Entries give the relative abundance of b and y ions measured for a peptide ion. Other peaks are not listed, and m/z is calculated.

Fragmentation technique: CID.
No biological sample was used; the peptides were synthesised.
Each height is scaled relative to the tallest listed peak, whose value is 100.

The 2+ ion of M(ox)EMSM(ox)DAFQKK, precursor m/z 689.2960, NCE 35
275.2078  38 "y2"
277.0853  2 "b2"
311.1896  6 "y5 2+"
403.2664  72 "y3"
408.1258  12 "b3"
442.2207  36 "y7 2+"
550.3348  24 "y4"
551.2570  42 "y9 2+"
615.7783  32 "y10 2+"
616.2432  94 "b10 2+"
621.3719  52 "y5"
642.1932  46 "b5"
736.3988  14 "y6"
757.2202  13 "b6"
828.2573  5 "b7"
883.4342  8 "y7"
970.4662  7 "y8"
975.3257  100 "b8"
1101.5067  19 "y9"
1103.3843  93 "b9"
1230.5493  27 "y10"
1231.4792  46 "b10"

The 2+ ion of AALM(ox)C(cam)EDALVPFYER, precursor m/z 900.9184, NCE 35
256.1656  1 "b3"
304.1616  1 "y2"
403.2010  1 "b4"
462.2529  1 "y7 2+"
467.2249  2 "y3"
555.2849  1 "y9 2+"
563.2316  1 "b5"
614.2933  1 "y4"
692.2742  1 "b6"
699.8215  1 "y11 2+"
711.3461  100 "y5"
773.3392  2 "y12 2+"
807.3011  2 "b7"
810.4145  15 "y6"
829.8813  5 "y13 2+"
865.3998  3 "y14 2+"
878.3383  4 "b8"
923.4985  4 "y7"
991.4223  16 "b9"
994.5356  2 "y8"
1090.4907  65 "b10"
1109.5626  2 "y9"
1187.5435  1 "b11"
1238.6052  1 "y10"
1334.6119  2 "b12"
1398.6359  2 "y11"
1497.6753  1 "b13"
1545.6713  1 "y12"
1626.7179  1 "b14"
1658.7552  1 "y13"
1729.7924  1 "y14"

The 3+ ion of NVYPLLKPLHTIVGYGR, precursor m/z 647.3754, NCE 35
198.1055  1 "y3 2+"
214.1186  4 "b2"
232.1404  1 "y2"
276.1505  1 "y5 2+"
377.1819  16 "b3"
383.2163  2 "y7 2+"
395.2037  2 "y3"
452.2252  7 "y4"
463.2789  2 "b8 2+"
474.2347  1 "b4"
508.2878  2 "y9 2+"
551.2936  7 "y5"
556.8142  4 "y10 2+"
587.3188  3 "b5"
588.3504  5 "b10 2+"
620.8617  10 "y11 2+"
638.8743  36 "b11 2+"
664.3777  4 "y6"
677.4037  4 "y12 2+"
695.4163  5 "b12 2+"
700.4028  3 "b6"
733.9457  4 "y13 2+"
765.4254  6 "y7"
773.4612  22 "b14 2+"
782.4721  100 "y14 2+"
828.4978  2 "b7"
854.9929  14 "b15 2+"
883.5036  2 "b16 2+"
902.4843  1 "y8"
913.5380  2 "y16 2+"
925.5505  1 "b8"
1015.5684  2 "y9"
1038.6346  1 "b9"
1112.6211  3 "y10"
1175.6935  1 "b10"
1240.7161  1 "y11"
1276.7412  1 "b11"

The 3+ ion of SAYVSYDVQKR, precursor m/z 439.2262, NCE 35
159.0764  7 "b2"
175.1190  1 "y1"
216.1399  1 "y3 2+"
265.6741  1 "y4 2+"
303.2139  1 "y2"
322.1397  4 "b3"
323.1876  1 "y5 2+"
404.7192  2 "y6 2+"
421.2082  3 "b4"
431.2725  1 "y3"
448.2352  14 "y7 2+"
497.7694  24 "y8 2+"
508.2402  1 "b5"
530.3409  1 "y4"
571.2798  1 "b10 2+"
579.3011  100 "y9 2+"
614.8196  2 "y10 2+"
645.3679  1 "y5"
671.3035  1 "b6"
786.3304  1 "b7"
808.4312  1 "y6"
895.4632  1 "y7"

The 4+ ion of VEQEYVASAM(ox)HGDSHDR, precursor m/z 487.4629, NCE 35
175.1190  4 "y1"
210.4261  1 "y5 3+"
214.1060  2 "y3 2+"
229.1183  14 "b2"
229.4333  14 "y6 3+"
257.6221  15 "y4 2+"
275.1196  1 "y7 3+"
290.1459  2 "y2"
315.1355  1 "y5 2+"
324.1314  1 "y8 3+"
343.6463  1 "y6 2+"
347.8104  2 "y9 3+"
357.1768  5 "b3"
376.8211  8 "y10 3+"
400.5001  29 "y11 3+"
412.1757  3 "y7 2+"
427.2048  6 "y3"
433.5229  15 "y12 3+"
487.8774  1 "y13 3+"
514.2368  3 "y4"
521.2120  26 "y9 2+"
530.8915  3 "y14 3+"
553.2352  2 "b15 3+"
564.7280  91 "y10 2+"
573.5778  51 "y15 3+"
591.5775  18 "b16 3+"
600.2465  100 "y11 2+"
629.2638  2 "y5"
631.2795  5 "b11 2+"
649.2828  41 "b5"
649.7808  41 "y12 2+"
686.2852  3 "y6"
717.3037  7 "b13 2+"
731.3124  6 "y13 2+"
748.3512  20 "b6"
795.8337  1 "y14 2+"
819.3883  4 "b7"
823.3442  1 "y7"
906.4203  1 "b8"

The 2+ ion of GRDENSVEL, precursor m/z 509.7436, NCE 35
214.1299  1 "b2"
261.1445  24 "y2"
329.1568  2 "b3"
330.1408  1 "b6 2+"
360.2129  5 "y3"
379.6750  13 "b7 2+"
444.1963  88 "b8 2+"
447.2449  5 "y4"
458.1994  5 "b4"
481.2329  17 "y8 2+"
561.2878  1 "y5"
572.2423  5 "b5"
659.2744  8 "b6"
690.3304  2 "y6"
758.3428  100 "b7"
805.3574  1 "y7"
887.3854  32 "b8"
961.4585  1 "y8"

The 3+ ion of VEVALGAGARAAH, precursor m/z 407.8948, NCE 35
156.0768  1 "y1"
227.1139  1 "y2"
229.1183  18 "b2"
263.1483  1 "y5 2+"
291.6590  1 "y6 2+"
298.1510  1 "y3"
327.1775  1 "y7 2+"
328.1867  4 "b3"
355.6883  9 "y8 2+"
399.2238  1 "b4"
412.2303  1 "y9 2+"
447.7488  18 "y10 2+"
454.2521  1 "y4"
462.7667  1 "b10 2+"
497.2831  100 "y11 2+"
512.3079  1 "b5"
525.2892  1 "y5"
533.8038  1 "b12 2+"
561.8044  7 "y12 2+"
569.3293  1 "b6"
582.3107  1 "y6"
640.3665  1 "b7"
653.3478  1 "y7"
697.3879  1 "b8"
710.3693  1 "y8"
768.4250  1 "b9"
823.4533  1 "y9"
894.4904  1 "y10"

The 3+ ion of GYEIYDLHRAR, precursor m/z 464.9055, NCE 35
175.1190  1 "y1"
201.6322  1 "y3 2+"
221.0921  11 "b2"
246.1561  1 "y2"
270.1617  1 "y4 2+"
326.7037  9 "y5 2+"
350.1347  6 "b3"
384.2172  3 "y6 2+"
402.2572  1 "y3"
463.2187  1 "b4"
496.2296  1 "b8 2+"
522.2909  38 "y8 2+"
539.3161  1 "y4"
574.2802  1 "b9 2+"
586.8122  100 "y9 2+"
609.7988  1 "b10 2+"
626.2820  1 "b5"
652.4001  1 "y5"
668.3439  1 "y10 2+"
741.3090  1 "b6"
854.3931  1 "b7"
930.4904  1 "y7"
991.4520  1 "b8"

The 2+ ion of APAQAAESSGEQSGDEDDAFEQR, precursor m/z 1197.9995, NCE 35
368.1928  4 "b4"
432.2201  13 "y3"
439.2299  7 "b5"
510.2671  9 "b6"
579.2885  24 "y4"
639.3097  18 "b7"
650.3256  62 "y5"
698.7842  1 "y12 2+"
726.3417  9 "b8"
763.3055  1 "y13 2+"
765.3526  59 "y6"
813.3737  6 "b9"
835.3323  3 "y15 2+"
870.3952  2 "b10"
878.8483  1 "y16 2+"
880.3795  35 "y7"
943.3696  1 "y17 2+"
978.8881  2 "y18 2+"
999.4378  29 "b11"
1009.4221  67 "y8"
1014.4067  4 "y19 2+"
1078.4359  9 "y20 2+"
1113.9545  6 "y21 2+"
1124.4491  15 "y9"
1127.4963  36 "b12"
1162.4810  21 "y22 2+"
1181.4706  47 "y10"
1214.5284  5 "b13"
1268.5026  89 "y11"
1271.5498  7 "b14"
1386.5768  39 "b15"
1396.5612  30 "y12"
1515.6194  11 "b16"
1525.6038  23 "y13"
1582.6252  71 "y14"
1630.6464  33 "b17"
1669.6572  81 "y15"
1745.6732  43 "b18"
1756.6892  100 "y16"
1816.7103  12 "b19"
1885.7318  40 "y17"
1956.7689  50 "y18"
1963.7788  15 "b20"

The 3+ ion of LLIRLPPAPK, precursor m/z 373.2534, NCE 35
147.1128  1 "y1"
158.1050  1 "y3 2+"
206.6314  1 "y4 2+"
227.1754  10 "b2"
244.1656  1 "y2"
248.6839  1 "b4 2+"
255.1577  5 "y5 2+"
305.2260  4 "b5 2+"
311.6998  1 "y6 2+"
315.2027  1 "y3"
340.2595  2 "b3"
353.7523  11 "b6 2+"
389.7503  2 "y7 2+"
402.2787  1 "b7 2+"
412.2554  10 "y4"
437.7973  1 "b8 2+"
446.2924  100 "y8 2+"
486.3237  1 "b9 2+"
496.3606  1 "b4"
502.8344  19 "y9 2+"
509.3082  3 "y5"
609.4446  4 "b5"
622.3923  1 "y6"
706.4974  1 "b6"
778.4934  1 "y7"
874.5873  1 "b8"

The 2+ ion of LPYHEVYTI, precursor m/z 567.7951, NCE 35
211.1441  3 "b2"
233.1496  37 "y2"
256.1368  1 "b4 2+"
370.1923  1 "b6 2+"
374.2074  3 "b3"
381.1951  2 "y6 2+"
396.2129  24 "y3"
451.7240  7 "b7 2+"
495.2813  4 "y4"
502.2478  100 "b8 2+"
511.2531  40 "y8 2+"
511.2664  40 "b4"
624.3239  3 "y5"
640.3090  7 "b5"
739.3774  62 "b6"
761.3828  3 "y6"
902.4407  95 "b7"
924.4462  4 "y7"
1003.4883  51 "b8"
1021.4989  8 "y8"

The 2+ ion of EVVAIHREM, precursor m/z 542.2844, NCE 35
229.1183  17 "b2"
279.1009  1 "y2"
286.6341  5 "y4 2+"
325.1870  1 "b6 2+"
328.1867  11 "b3"
343.1761  12 "y5 2+"
378.6947  17 "y6 2+"
399.2238  19 "b4"
403.2376  3 "b7 2+"
428.2289  74 "y7 2+"
435.2020  37 "y3"
467.7589  31 "b8 2+"
477.7631  14 "y8 2+"
512.3079  11 "b5"
572.2609  100 "y4"
649.3668  13 "b6"
685.3450  43 "y5"
756.3821  50 "y6"
805.4679  7 "b7"
855.4506  24 "y7"
934.5105  2 "b8"
954.5189  1 "y8"

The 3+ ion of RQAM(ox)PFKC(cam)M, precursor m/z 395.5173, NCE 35
143.0871  1 "b2 2+"
150.0583  2 "y1"
178.6057  4 "b3 2+"
252.1234  100 "b4 2+"
285.1670  7 "b2"
293.1298  1 "y4 2+"
300.6497  2 "b5 2+"
310.0890  2 "y2"
341.6562  46 "y5 2+"
356.2041  67 "b3"
374.1840  79 "b6 2+"
415.1739  6 "y6 2+"
438.1839  12 "y3"
438.2314  12 "b7 2+"
450.6924  2 "y7 2+"
503.2395  27 "b4"
514.7217  1 "y8 2+"
518.2468  18 "b8 2+"
585.2524  3 "y4"
600.2922  1 "b5"
682.3051  86 "y5"
747.3607  1 "b6"
829.3405  1 "y6"
875.4556  1 "b7"

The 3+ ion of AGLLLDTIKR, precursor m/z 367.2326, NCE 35
152.1106  1 "y2 2+"
175.1190  6 "y1"
242.1499  100 "b3"
355.2340  49 "b4"
416.2980  7 "y3"
463.2895  1 "b9 2+"
468.3181  9 "b5"
486.3160  17 "y8 2+"
517.3456  13 "y4"
583.3450  4 "b6"
632.3726  11 "y5"
684.3926  1 "b7"
745.4567  4 "y6"
797.4767  1 "b8"
858.5407  1 "y7"